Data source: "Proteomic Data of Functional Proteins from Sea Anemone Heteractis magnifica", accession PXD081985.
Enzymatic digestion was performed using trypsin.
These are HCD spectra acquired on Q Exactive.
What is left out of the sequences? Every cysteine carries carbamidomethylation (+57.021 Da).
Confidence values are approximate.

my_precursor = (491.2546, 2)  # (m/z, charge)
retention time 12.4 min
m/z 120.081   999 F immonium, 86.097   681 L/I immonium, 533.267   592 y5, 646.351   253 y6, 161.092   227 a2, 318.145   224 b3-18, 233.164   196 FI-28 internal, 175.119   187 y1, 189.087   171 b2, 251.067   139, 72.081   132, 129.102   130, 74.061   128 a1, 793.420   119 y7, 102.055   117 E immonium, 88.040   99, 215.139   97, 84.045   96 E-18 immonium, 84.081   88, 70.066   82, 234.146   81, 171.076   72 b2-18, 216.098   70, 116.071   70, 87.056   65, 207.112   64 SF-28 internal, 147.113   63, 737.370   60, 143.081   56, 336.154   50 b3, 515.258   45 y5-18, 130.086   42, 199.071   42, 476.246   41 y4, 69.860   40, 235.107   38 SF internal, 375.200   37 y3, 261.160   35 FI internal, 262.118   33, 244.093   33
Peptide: TSFIGTAER
Certainty: very strong
Elemental formula: C42H68N12O15; Precursor error: +2.0 ppm; Explained intensity: 75%; Cleavages seen: 6 of 8; Measured neutral mass: 980.495 Da